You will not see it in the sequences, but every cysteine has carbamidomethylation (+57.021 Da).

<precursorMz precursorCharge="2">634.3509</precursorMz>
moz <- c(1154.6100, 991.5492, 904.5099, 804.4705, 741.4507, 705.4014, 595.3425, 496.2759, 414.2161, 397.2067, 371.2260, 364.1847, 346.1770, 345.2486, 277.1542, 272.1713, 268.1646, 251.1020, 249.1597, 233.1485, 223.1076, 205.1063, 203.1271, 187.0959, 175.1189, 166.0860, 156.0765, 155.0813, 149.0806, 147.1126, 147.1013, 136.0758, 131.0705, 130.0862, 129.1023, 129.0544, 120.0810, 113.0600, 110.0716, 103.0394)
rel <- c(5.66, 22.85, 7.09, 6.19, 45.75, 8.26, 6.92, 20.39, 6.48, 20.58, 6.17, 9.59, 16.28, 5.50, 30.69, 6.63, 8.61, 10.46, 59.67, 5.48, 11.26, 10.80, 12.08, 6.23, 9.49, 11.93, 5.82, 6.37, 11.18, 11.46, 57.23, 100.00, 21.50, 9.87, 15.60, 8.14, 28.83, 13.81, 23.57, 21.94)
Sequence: IYSYPGLEVVK
Chance of being right: 99%
Modified residues: none; Chemical formula: C61H94N12O17; Matched intensity: 61%; Bond coverage: 6 of 10; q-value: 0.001; Observed mass: 1266.687 Da
Marked peaks:
129.1023,y1-H2O
130.0862,y1-NH3
136.0758,imm(Y)
147.1126,y1
155.0813,internal-PG
223.1076,internal-YS-CO
249.1597,a2
251.1020,internal-YS
268.1646,internal-PGL
277.1542,b2
345.2486,y3
346.1770,b3-H2O
364.1847,b3
371.2260,y7++
397.2067,internal-PGLE
496.2759,y9++
595.3425,internal-PGLEVV
741.4507,y7
904.5099,y8
991.5492,y9
1154.6100,y10

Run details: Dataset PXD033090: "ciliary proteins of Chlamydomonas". Species of origin: Chlamydomonas reinhardtii. Experimental condition: strain: 21gr (CC-1690, mt+); genotype: wild type; material: cilia. enzyme=trypsin. Note that the data were acquired on Q Exactive HF with HCD fragmentation.